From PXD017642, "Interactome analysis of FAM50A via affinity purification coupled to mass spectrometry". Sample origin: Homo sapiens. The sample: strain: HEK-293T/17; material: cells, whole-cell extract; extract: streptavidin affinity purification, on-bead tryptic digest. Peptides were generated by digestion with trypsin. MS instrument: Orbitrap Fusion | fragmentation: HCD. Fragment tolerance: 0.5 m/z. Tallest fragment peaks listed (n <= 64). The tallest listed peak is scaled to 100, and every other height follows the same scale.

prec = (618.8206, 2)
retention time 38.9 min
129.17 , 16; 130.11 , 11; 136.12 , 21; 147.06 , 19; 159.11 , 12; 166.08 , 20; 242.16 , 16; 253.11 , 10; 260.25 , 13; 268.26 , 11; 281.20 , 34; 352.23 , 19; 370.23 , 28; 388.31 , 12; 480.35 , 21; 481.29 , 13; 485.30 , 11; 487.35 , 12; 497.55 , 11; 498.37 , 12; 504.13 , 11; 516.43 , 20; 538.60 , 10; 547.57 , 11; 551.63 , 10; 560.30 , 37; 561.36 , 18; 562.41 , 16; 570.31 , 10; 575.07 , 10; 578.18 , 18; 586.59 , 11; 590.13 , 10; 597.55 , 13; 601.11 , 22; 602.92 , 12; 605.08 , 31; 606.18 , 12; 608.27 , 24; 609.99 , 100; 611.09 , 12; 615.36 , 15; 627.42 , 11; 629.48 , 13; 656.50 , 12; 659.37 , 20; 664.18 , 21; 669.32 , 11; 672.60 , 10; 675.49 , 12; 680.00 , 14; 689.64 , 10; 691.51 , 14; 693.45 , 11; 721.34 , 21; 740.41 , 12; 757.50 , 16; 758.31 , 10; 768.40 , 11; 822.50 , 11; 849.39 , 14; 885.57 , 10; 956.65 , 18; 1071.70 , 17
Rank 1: [Formyl]-HDAQQLQQLK
Conf.: very likely, 90%
PTMs: formylation on the N-terminus
Mass error: +0.6 ppm
Share of listed intensity explained: 42%
Backbone bonds with an ion: 9 of 9
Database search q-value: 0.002
From protein: Retinitis pigmentosa 9 protein (RP9, Q8TA86)
Taxon: Homo sapiens
Ion assignments:
  129.17 y1-H2O
  147.06 y1
  166.08 b1
  253.11 a2
  260.25 y2
  281.20 b2
  352.23 b3
  388.31 y3
  480.35 b4
  498.37 y4-H2O
  516.43 y4
  608.27 b5
  609.99 prec-H2O^2
  629.48 y5
  693.45 a6
  721.34 b6
  757.50 y6
  849.39 b7
  885.57 y7
  956.65 y8
  1071.70 y9